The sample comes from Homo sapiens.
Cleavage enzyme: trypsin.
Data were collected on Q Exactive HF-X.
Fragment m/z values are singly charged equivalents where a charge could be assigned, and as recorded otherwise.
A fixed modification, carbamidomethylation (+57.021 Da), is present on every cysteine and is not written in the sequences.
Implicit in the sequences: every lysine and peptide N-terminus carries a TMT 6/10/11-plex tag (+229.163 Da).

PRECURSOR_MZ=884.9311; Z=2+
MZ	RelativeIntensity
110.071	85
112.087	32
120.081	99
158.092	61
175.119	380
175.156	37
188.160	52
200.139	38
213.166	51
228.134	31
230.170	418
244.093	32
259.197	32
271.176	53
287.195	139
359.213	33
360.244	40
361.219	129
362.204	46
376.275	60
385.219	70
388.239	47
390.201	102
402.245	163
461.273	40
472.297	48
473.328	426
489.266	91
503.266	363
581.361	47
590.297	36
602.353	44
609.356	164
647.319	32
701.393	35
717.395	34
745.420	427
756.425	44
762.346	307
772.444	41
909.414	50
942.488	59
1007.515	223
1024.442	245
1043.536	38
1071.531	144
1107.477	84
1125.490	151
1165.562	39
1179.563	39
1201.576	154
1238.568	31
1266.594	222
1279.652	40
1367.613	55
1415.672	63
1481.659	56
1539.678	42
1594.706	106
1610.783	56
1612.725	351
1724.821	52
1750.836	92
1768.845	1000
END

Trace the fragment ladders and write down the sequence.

The precursor at m/z 884.9311 with charge 2+ has a neutral mass of 1767.848 Da.

y-ion series, C-terminus onward, starting at 19.018 (water plus a proton):
y1 175.119: +156.101 = R
y3 402.245: +227.126 = a mass that would fit A + R, or L/I + N, or Q + V
y(n) 745.420: +343.175 = residues left unassigned
y(n) 1007.515: +262.095 = a mass that would fit D + F, or M + M
y(n) 1179.563: +172.048 = a mass that would fit D + G
y(n) 1266.594: +87.031 = S
Whole peptide (MH+) minus the last y ion: 502.26 = a mass that would fit C(+57.02) + L/I, or S + W, after taking off the terminal +229.16

b ladder, starting at 1.007 for a proton, read from the N-terminus:
b1 287.195: +286.188 = G with the terminal +229.16
b2 388.239: +101.044 = T
b3 503.266: +115.027 = D
b4 590.297: +87.031 = S
b5 647.319: +57.022 = G
b6 762.346: +115.027 = D
b7 909.414: +147.068 = F
b8 1024.442: +115.028 = D
b9 1125.490: +101.048 = T
b10 1238.568: +113.078 = L/I
b11 1367.613: +129.045 = E
b12 1481.659: +114.046 = N
Final b -> MH+ less water: 269.19 = a mass that would fit L/I + R

The complement of y 175.119 lies 113.08 from b 1481.659: L/I

Peptide: GTDSGDFDTLENLR | calculated mass: 1767.848 Da. The mass differences alone cannot distinguish L from I.

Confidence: 99%
What each peak is:
m/z 112.087: immonium R-NH3
m/z 120.081: immonium F
m/z 158.092: y1-NH3
m/z 175.119: y1
m/z 200.139: internal NL-CO
m/z 228.134: internal NL
m/z 230.170: cleaved tag
m/z 244.093: internal EN
m/z 259.197: a1
m/z 271.176: y2-NH3
m/z 287.195: b1
m/z 360.244: a2
m/z 385.219: y3-NH3
m/z 388.239: b2
m/z 402.245: y3
m/z 503.266: b3
m/z 590.297: b4
m/z 647.319: b5
m/z 745.420: y6
m/z 762.346: b6
m/z 909.414: b7
m/z 1007.515: y8
m/z 1024.442: b8
m/z 1107.477: b9-H2O
m/z 1125.490: b9
m/z 1179.563: y10
m/z 1238.568: b10
m/z 1266.594: y11
m/z 1367.613: b11
m/z 1481.659: b12
m/z 1768.845: p